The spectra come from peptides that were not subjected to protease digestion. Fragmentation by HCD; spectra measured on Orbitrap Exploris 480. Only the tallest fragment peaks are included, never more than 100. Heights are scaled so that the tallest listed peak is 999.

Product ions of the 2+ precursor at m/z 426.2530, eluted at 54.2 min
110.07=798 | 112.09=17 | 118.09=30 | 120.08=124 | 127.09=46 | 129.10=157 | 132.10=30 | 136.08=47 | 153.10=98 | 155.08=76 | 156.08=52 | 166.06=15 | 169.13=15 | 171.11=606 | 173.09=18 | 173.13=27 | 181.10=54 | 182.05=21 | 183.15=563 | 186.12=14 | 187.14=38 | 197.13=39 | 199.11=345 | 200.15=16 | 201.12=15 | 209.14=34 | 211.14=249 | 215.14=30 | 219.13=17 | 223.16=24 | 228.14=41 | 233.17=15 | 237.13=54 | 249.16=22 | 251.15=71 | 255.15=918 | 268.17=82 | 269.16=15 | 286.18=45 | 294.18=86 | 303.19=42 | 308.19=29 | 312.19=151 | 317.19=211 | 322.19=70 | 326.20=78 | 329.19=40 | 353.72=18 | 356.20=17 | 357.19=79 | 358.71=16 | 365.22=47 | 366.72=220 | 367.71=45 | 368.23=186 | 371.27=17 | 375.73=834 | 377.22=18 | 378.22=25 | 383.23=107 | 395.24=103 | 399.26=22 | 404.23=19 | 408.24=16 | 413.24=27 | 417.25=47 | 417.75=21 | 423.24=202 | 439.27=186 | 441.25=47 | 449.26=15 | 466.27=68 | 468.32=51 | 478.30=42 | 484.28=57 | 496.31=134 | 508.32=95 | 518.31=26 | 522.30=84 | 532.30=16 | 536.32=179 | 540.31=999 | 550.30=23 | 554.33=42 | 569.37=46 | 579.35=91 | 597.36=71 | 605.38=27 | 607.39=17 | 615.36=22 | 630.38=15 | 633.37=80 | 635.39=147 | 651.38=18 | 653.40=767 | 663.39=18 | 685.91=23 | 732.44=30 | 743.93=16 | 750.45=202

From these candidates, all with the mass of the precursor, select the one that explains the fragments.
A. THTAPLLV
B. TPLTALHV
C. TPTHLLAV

The answer is B. Match counts for b and y ions: 4 for A, 14 for B and 8 for C.

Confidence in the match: almost certain
Fragment assignments:
  118.09 y1+
  255.15 y2+
  368.23 y3+
  439.27 y4+
  540.31 y5+
  653.40 y6+
  750.45 y7+
  375.73 y7++
  199.11 b2+
  312.19 b3+
  413.24 b4+
  484.28 b5+
  597.36 b6+
  367.71 b7++
  237.13 y2-H2O+
  522.30 y5-H2O+
  635.39 y6-H2O+
  732.44 y7-H2O+
  366.72 y7-H2O++
  181.10 b2-H2O+
  294.18 b3-H2O+
  466.27 b5-H2O+
  579.35 b6-H2O+
  358.71 b7-H2O++
  171.11 a2+
  569.37 a6+
  417.25 precursor-H2O++
  155.08 internal TA-H2O
  173.09 internal TA
  183.15 internal PL-CO
  187.14 internal LT-CO
  197.13 internal LT-H2O
  211.14 internal PL
  215.14 internal LT
  223.16 internal LH-CO
  251.15 internal LH
  268.17 internal LTA-H2O
  286.18 internal LTA
  322.19 internal ALH
  383.23 internal PLTA
  399.26 internal LTAL
  423.24 internal TALH
  496.31 internal PLTAL
  633.37 internal PLTALH
  110.07 immonium H